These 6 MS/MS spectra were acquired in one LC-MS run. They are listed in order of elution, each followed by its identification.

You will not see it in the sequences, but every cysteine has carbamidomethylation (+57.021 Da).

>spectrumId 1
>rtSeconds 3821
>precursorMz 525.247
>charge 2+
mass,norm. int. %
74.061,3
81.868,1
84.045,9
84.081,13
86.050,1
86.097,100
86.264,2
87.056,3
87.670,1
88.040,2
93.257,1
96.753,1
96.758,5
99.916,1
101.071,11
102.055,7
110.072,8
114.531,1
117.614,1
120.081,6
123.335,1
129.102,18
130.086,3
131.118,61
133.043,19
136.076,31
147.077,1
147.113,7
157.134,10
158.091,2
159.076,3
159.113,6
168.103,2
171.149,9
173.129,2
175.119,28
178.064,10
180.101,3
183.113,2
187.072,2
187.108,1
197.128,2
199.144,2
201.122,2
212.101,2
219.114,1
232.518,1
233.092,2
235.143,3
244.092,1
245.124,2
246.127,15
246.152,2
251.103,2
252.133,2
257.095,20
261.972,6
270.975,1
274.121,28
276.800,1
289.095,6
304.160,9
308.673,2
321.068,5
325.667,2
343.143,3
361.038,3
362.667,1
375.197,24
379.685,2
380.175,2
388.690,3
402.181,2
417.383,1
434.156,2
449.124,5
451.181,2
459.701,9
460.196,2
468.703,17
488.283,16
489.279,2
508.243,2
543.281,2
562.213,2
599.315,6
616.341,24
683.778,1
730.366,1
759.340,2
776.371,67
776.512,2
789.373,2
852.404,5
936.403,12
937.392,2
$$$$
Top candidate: LCCQLAER (prob. 99%)
Modified residues: only the fixed ones; Theoretical neutral mass: 1048.4794 Da; Neutral mass: 1048.479 Da
Annotated peaks:
  84.05 immonium E-H2O
  86.10 immonium L/I
  101.07 immonium Q
  102.06 immonium E
  133.04 immonium C(cam)
  158.09 y1-NH3
  175.12 y1
  246.13 a2
  274.12 b2
  289.10 int CQ
  304.16 y2
  308.67 y5++
  321.07 int CC
  375.20 y3
  379.69 y6-H2O++
  380.18 y6-NH3++
  388.69 y6++
  402.18 int CQL
  434.16 b3
  449.12 int CCQ
  459.70 y7-H2O++
  460.20 y7-NH3++
  468.70 y7++
  488.28 y4
  562.21 b4
  599.32 y5-NH3
  616.34 y5
  759.34 y6-NH3
  776.37 y6
  936.40 y7

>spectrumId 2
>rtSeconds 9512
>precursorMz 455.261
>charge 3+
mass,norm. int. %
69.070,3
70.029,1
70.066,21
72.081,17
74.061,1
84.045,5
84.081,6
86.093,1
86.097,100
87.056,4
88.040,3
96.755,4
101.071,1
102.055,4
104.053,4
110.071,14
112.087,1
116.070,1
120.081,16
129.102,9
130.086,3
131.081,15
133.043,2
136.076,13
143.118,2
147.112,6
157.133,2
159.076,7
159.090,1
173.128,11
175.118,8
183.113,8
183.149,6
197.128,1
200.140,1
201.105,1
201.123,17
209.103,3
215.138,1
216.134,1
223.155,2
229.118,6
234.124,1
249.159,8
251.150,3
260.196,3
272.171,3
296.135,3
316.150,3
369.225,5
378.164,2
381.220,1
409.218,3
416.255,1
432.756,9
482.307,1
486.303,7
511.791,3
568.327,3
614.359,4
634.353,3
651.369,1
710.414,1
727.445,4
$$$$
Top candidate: LDISAHIQPITR (prob. 99%)
Modified residues: none; Theoretical neutral mass: 1362.7619 Da; Neutral mass: 1362.761 Da
Annotated peaks:
  70.07 immonium P
  74.06 immonium T
  84.05 immonium Q-NH3
  86.10 immonium L/I
  88.04 immonium D
  101.07 immonium Q
  110.07 immonium H
  112.09 immonium R-NH3
  131.08 int SA-CO
  159.08 int SA
  175.12 y1
  197.13 int IT-H2O
  201.12 a2
  209.10 int AH
  215.14 int IT
  223.16 int HI-CO
  229.12 b2
  251.15 int HI
  296.14 int SAH
  316.15 int DIS
  409.22 int ISAH
  432.76 y7++
  486.30 y4
  511.79 y9++
  568.33 y10++
  614.36 y5
  710.41 y6-NH3
  727.45 y6

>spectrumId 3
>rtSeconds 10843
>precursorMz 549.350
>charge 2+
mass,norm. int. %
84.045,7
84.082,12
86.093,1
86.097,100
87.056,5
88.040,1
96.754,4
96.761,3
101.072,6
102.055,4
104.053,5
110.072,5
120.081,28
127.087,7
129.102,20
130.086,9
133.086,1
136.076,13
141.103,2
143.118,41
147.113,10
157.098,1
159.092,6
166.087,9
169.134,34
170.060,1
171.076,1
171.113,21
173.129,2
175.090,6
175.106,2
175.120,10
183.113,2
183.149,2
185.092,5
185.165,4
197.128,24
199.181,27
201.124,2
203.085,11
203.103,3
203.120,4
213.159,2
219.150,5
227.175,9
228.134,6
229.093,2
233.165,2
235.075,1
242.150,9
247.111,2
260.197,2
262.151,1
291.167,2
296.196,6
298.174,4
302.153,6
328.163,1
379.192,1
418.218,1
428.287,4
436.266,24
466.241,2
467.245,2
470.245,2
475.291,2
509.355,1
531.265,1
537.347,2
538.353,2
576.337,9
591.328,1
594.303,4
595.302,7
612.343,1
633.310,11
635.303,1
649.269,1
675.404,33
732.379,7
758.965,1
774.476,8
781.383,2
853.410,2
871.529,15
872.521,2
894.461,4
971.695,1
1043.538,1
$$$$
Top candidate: LLPVVTSQLK (prob. 99%)
Modified residues: none; Theoretical neutral mass: 1096.6856 Da; Neutral mass: 1096.685 Da
Annotated peaks:
  84.05 immonium Q-NH3
  84.08 immonium K-NH3
  86.10 immonium L/I
  101.07 immonium Q
  129.10 y1-H2O
  130.09 y1-NH3
  147.11 y1
  199.18 a2
  227.18 b2
  260.20 y2
  296.20 int PVV
  436.27 y8++
  475.29 y4
  576.34 y5
  675.40 y6
  774.48 y7
  871.53 y8
Likely interfering peptide: AVAMVLNNVVYGTHR, charge 3, m/z 548.63; its peaks: b2 171.11, y1 175.12, b3 242.15, y4 470.25, y5 633.31, y6 732.38

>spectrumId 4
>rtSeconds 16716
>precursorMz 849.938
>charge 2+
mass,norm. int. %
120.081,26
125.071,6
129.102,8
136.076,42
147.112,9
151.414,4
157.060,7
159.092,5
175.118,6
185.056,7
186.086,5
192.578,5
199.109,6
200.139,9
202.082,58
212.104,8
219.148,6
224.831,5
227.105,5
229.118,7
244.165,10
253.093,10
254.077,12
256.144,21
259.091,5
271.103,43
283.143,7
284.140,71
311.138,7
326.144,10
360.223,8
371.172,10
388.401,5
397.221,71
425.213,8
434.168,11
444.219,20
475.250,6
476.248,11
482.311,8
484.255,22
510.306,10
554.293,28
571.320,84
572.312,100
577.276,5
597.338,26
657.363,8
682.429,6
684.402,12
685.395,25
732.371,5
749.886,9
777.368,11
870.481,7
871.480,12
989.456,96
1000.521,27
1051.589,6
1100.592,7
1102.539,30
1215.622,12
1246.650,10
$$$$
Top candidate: ISPWILPDSVDEATR (prob. 99%)
Modified residues: none; Theoretical neutral mass: 1697.8625 Da; Neutral mass: 1697.861 Da
Annotated peaks:
  159.09 immonium W
  175.12 y1
  476.25 y4
  484.26 b4
  597.34 b5
  749.89 y13++
  777.37 y7
  989.46 y9
  1102.54 y10
  1215.62 y11
Likely interfering peptide: NSSYFVEWIPNNVK, charge 2, m/z 848.92; its peaks: y1 147.11, b2 202.08, y3 360.22, y5 571.32, y6 684.40, y7 870.48

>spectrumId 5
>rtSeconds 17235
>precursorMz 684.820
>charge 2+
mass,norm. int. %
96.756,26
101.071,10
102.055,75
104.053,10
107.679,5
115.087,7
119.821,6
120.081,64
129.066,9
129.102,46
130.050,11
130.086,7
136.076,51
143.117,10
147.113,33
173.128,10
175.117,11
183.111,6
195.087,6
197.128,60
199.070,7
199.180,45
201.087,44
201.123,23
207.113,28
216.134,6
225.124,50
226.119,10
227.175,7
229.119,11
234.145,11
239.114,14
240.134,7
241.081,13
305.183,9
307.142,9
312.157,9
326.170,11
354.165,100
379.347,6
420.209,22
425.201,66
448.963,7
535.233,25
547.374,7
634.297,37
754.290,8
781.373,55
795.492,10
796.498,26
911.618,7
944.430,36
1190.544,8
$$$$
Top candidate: (pyro)-QIEAYFVDDASK (prob. 99%)
Modified residues: cyclisation to pyroglutamate on the N-terminus; Theoretical neutral mass: 1367.6245 Da; Neutral mass: 1367.625 Da
Annotated peaks:
  101.07 immonium Q
  102.06 immonium E
  120.08 immonium F
  129.10 y1-H2O
  130.09 y1-NH3
  136.08 immonium Y
  147.11 y1
  197.13 a2
  201.09 int EA
  207.11 b2-H2O
  216.13 y2-H2O
  225.12 b2
  234.15 y2
  305.18 y3
  326.17 a3
  354.17 b3
  420.21 y4
  425.20 b4
  535.23 y5
  634.30 y6
  781.37 y7
  944.43 y8

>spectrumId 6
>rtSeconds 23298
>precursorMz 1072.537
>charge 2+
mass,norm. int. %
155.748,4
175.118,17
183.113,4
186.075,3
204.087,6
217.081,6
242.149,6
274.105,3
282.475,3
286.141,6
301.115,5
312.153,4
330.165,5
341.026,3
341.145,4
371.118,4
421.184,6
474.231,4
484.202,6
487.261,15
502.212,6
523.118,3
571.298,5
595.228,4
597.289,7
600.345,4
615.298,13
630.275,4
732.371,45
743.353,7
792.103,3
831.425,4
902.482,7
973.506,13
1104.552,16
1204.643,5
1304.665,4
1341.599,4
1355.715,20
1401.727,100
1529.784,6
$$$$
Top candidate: GDLSELQPTVMAAVPTIMDR (prob. 99%)
Modified residues: none; Theoretical neutral mass: 2143.0653 Da; Neutral mass: 2143.059 Da
Annotated peaks:
  175.12 y1
  217.08 int SE
  242.15 int LQ
  286.14 b3
  312.15 int LSE-H2O
  330.17 int LSE
  421.18 y3
  484.20 b5-H2O
  502.21 b5
  597.29 b6-H2O
  615.30 b6
  732.37 y6
  743.35 b7
  831.43 y7
  902.48 y8
  973.51 y9
  1104.55 y10
  1304.67 y12
  1401.73 y13
  1529.78 y14

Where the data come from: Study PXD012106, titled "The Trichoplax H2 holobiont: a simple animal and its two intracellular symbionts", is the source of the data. The sample is from Trichoplax sp. H2. Sample details: material: whole animals. The protein sample was treated with trypsin for digestion. Instrument and fragmentation method: Q Exactive, HCD.